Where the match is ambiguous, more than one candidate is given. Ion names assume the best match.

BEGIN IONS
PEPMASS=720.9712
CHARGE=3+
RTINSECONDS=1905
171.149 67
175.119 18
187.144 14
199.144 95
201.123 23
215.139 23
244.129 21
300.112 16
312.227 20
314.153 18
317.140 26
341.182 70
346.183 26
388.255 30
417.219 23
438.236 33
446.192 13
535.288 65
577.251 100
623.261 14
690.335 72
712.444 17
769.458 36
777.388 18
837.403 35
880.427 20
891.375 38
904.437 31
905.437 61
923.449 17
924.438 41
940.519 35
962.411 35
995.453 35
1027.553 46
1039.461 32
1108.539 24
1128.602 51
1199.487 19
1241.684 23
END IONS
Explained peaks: 175.119 -> y1+ +R, 346.183 -> y3+ +GN, 417.219 -> y4+ +A, 577.251 -> y5+ +C[+57.0215], 690.335 -> y6+ +I, 837.403 -> y7+ +F, 924.438 -> y8+ +S, 1039.461 -> y9+ +D, 1199.487 -> y10+ +C[+57.0215], 317.140 -> b2+ +C[+57.0215]R, 891.375 -> b8+, 446.192 -> b8++, 962.411 -> b9+ +A, 300.112 -> b2-NH3+
Proposed peptide: C[+57.0215]RPGFSGEAC[+57.0215]DSFIC[+57.0215]AGNR
Estimated confidence: very high, 99%
Precursor error: -0.8 ppm
Share of listed intensity explained: 35%
Neutral mass: 2159.892 Da
Residues whose order the peaks leave open: C1-R2, P3-E8, G17-N18
Probably mixed in: AMHPDAPALPPPPQ, 2+, precursor 719.86. Ions: 244.129 -> y2+, 341.182 -> y3+, 438.236 -> y4+, 535.288 -> y5+, 623.261 -> b6+, 904.437 -> b9+

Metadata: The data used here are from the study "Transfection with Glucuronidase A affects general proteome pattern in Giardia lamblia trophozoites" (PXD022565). Organism(s): Giardia duodenalis assemblage B. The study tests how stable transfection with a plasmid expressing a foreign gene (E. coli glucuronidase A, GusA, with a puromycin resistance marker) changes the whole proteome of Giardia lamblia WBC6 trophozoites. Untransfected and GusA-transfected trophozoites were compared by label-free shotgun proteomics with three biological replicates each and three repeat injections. Sample conditions: strain: WBC6; material: trophozoites; genotype: wild type (untransfected); medium: modified TYI-S-33. Peptides were produced with trypsin as the protease. Fragmentation was carried out by HCD, with Q Exactive HF as the instrument.